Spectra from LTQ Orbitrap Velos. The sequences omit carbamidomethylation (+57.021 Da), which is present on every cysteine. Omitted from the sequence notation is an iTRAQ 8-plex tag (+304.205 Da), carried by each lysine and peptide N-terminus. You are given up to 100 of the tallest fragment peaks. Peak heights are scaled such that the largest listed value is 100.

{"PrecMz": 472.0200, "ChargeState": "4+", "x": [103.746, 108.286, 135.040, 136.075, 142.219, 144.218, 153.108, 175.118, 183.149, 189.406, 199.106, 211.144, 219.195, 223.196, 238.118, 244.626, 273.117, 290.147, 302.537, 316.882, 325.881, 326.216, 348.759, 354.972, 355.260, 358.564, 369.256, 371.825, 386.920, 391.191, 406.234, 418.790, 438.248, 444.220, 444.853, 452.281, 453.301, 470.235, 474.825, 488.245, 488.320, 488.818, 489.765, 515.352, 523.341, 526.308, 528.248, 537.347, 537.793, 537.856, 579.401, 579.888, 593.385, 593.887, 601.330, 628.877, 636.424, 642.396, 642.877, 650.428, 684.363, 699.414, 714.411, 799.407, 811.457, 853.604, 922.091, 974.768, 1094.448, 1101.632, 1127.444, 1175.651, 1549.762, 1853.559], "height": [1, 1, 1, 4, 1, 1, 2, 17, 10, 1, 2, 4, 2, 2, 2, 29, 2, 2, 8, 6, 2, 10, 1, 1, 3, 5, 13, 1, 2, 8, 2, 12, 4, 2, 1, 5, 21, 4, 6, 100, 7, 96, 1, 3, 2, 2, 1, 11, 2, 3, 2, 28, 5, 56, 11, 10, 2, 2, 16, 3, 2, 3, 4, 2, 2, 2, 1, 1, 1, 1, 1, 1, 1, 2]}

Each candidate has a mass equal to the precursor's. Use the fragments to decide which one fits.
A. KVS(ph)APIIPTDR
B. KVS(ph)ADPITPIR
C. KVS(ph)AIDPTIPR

Answer: A, KVS(ph)APIIPTDR.

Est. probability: 90%
Fragment annotation:
488.245	y4
488.818	b4-H3PO4^2
593.887	b6-H3PO4^2
244.626	y4^2
453.301	b3-H3PO4^2
175.118	y1
642.877	b6^2
369.256	b1^2
418.790	b2^2
601.330	y5
537.347	b5-H3PO4^2
183.149	int(PI-CO)
391.191	y3
470.235	y4-H2O
714.411	y6
211.144	int(PI)
699.414	b7^2
650.428	b7-H3PO4^2
537.856	b5-H3PO4^2+i
290.147	y2
199.106	int(PT)
406.234	y7^2
811.457	y7
273.117	y2-NH3